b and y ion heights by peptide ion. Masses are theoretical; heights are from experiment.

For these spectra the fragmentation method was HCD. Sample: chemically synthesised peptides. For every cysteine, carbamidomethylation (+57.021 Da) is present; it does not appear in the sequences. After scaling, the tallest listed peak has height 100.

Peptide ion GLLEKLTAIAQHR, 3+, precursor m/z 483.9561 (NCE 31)
156.593:1 (y2(2+));
171.113:17 (b2);
175.119:14 (y1);
220.622:1 (y3(2+));
256.140:13 (y4(2+));
284.197:6 (b3);
312.178:17 (y2);
312.682:13 (y5(2+));
348.201:4 (y6(2+));
378.237:1 (b7(2+));
398.725:3 (y7(2+));
413.239:4 (b4);
413.755:1 (b8(2+));
440.236:34 (y3);
455.267:5 (y8(2+));
511.274:100 (y4);
519.314:24 (y9(2+));
541.334:3 (b5);
583.836:21 (y10(2+));
624.358:31 (y5);
638.375:5 (b12(2+));
640.378:40 (y11(2+));
654.419:7 (b6);
695.395:22 (y6);
755.466:6 (b7);
796.442:31 (y7);
826.503:26 (b8);
909.526:17 (y8);
939.587:4 (b9);
1010.624:1 (b10);
1037.621:2 (y9)

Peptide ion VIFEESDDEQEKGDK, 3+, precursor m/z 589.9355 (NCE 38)
147.113:100 (y1);
213.160:72 (b2);
319.161:82 (y3);
447.256:61 (y4);
474.717:18 (y8(2+));
575.747:19 (y10(2+));
576.299:37 (y5);
640.268:11 (y11(2+));
704.357:33 (y6);
833.400:29 (y7);
948.427:47 (y8);
1150.486:56 (y10);
1279.528:40 (y11)

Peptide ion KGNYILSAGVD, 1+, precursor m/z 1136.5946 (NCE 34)
186.124:5 (b2);
233.113:1 (y2);
300.167:20 (b3);
361.172:2 (y4);
463.230:44 (b4);
576.314:100 (b5);
689.398:68 (b6);
776.430:23 (b7);
847.467:31 (b8);
904.489:20 (b9);
1003.557:25 (b10)

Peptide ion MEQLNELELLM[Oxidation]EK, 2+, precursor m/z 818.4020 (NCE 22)
147.113:8 (y1);
261.090:35 (b2);
276.155:20 (y2);
389.149:100 (b3);
423.191:88 (y3);
502.233:41 (b4);
536.275:51 (y4);
567.789:1 (y9(2+));
616.276:18 (b5);
624.331:1 (y10(2+));
649.359:51 (y5);
688.361:69 (y11(2+));
745.319:29 (b6);
752.882:10 (y12(2+));
778.401:63 (y6);
858.403:17 (b7);
891.486:60 (y7);
987.445:14 (b8);
1020.528:33 (y8);
1100.529:14 (b9);
1134.571:76 (y9);
1213.613:15 (b10);
1247.655:37 (y10);
1360.649:4 (b11);
1375.714:16 (y11);
1489.691:2 (b12);
1504.756:2 (y12)

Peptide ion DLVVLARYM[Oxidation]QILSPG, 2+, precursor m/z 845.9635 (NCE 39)
173.092:100 (y2);
229.118:46 (b2);
260.124:19 (y3);
328.187:30 (b3);
427.255:11 (b4);
540.339:4 (b5);
611.376:2 (b6);
767.477:6 (b7);
930.541:2 (b8);
1077.576:5 (b9);
1205.635:8 (b10);
1318.719:3 (b11);
1431.803:1 (b12);
1518.835:1 (b13)

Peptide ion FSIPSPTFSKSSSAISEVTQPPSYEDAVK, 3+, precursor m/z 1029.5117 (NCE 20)
147.113:3 (y1);
348.192:2 (b3);
503.248:13 (y9(2+));
769.398:4 (b15(2+));
812.914:3 (b16(2+));
877.436:8 (b17(2+));
877.445:8 (b8);
908.436:9 (y8);
926.970:14 (b18(2+));
954.465:3 (y18(2+));
977.494:10 (b19(2+));
997.981:8 (y19(2+));
1005.489:100 (y9);
1041.523:17 (b20(2+));
1090.050:3 (b21(2+));
1133.547:6 (y10);
1234.595:15 (y11);
1321.645:4 (y25(2+));
1333.663:7 (y12);
1353.668:7 (b13);
1370.172:11 (y26(2+))